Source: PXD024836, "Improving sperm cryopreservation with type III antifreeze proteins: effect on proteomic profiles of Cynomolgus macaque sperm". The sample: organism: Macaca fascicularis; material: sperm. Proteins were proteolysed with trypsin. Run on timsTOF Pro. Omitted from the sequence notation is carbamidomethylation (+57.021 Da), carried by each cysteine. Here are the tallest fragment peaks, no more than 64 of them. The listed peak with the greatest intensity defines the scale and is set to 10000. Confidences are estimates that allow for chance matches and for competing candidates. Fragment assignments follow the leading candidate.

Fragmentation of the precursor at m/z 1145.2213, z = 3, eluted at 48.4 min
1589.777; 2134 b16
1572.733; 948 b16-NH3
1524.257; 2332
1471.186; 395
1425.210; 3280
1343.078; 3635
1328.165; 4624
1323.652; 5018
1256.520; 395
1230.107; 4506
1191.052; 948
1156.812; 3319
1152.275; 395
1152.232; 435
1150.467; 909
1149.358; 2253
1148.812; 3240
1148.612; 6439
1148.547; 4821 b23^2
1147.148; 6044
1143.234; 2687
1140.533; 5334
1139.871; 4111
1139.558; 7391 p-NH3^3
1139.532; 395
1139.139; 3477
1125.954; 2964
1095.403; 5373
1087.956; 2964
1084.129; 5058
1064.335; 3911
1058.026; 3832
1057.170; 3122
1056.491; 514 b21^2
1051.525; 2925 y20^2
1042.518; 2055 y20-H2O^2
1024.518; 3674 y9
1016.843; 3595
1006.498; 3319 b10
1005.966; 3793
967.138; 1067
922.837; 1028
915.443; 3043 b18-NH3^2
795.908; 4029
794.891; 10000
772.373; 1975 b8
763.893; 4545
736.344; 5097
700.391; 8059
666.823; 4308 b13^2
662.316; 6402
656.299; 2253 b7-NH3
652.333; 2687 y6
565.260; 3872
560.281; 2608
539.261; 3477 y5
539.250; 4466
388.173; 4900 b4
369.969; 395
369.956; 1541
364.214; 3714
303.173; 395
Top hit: QASTPTSVPHTPQGSIQEPPAPSNPFQLPTQGH, 90%
Modifications: none | Formula: C150H229N43O50 | Mass error: -8.1 ppm | Bonds covered: 10 of 32 | Specificity: one end was not made by the enzyme